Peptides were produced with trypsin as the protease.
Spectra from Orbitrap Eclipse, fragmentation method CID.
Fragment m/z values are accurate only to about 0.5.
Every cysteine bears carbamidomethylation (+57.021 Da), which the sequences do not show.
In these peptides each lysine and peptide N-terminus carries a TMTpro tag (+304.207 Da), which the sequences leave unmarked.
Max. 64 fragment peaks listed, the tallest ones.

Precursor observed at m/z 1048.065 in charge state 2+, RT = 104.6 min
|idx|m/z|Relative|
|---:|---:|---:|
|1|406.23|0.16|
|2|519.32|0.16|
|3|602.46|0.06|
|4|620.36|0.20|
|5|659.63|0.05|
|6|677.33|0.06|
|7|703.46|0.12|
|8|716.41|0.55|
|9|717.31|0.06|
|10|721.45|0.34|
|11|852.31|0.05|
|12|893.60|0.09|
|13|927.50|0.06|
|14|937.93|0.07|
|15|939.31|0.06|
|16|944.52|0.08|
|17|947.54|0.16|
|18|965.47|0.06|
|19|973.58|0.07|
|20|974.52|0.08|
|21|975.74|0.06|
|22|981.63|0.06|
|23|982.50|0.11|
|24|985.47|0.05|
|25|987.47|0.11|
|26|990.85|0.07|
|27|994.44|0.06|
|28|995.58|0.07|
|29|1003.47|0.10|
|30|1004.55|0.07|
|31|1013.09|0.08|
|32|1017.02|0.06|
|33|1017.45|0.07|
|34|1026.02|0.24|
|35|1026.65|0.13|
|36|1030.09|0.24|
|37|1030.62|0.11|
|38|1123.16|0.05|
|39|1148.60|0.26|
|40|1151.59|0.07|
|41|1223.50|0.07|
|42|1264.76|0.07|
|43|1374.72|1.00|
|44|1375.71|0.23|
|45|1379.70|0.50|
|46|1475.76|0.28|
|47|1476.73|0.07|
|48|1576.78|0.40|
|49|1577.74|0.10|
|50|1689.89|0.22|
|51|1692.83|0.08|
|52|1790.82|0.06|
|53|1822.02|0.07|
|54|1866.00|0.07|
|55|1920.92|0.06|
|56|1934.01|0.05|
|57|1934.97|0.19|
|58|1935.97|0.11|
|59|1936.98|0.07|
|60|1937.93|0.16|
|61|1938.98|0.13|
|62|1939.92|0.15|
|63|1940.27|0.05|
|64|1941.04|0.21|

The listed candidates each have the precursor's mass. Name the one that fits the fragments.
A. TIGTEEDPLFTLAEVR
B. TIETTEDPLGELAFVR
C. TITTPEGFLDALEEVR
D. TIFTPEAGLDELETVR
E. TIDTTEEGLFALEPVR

C, i.e. TITTPEGFLDALEEVR. b and y ion matches: 8 for A, 6 for B, 19 for C, 7 for D and 10 for E.

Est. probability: 0.99
Peak labels: 716.41 y6 | 944.52 y8 | 1148.60 y10 | 1374.72 y12 | 1475.76 y13 | 1576.78 y14 | 1689.89 y15 | 406.23 b1 | 519.32 b2 | 620.36 b3 | 721.45 b4 | 947.54 b6 | 1004.55 b7 | 1151.59 b8 | 1264.76 b9 | 1379.70 b10 | 1692.83 b13 | 1822.02 b14 | 1920.92 b15 | 927.50 y8-NH3 | 602.46 b3-H2O | 703.46 b4-H2O | 717.31 y6 iso1 | 1375.71 y12 iso1 | 1476.73 y13 iso1 | 1577.74 y14 iso1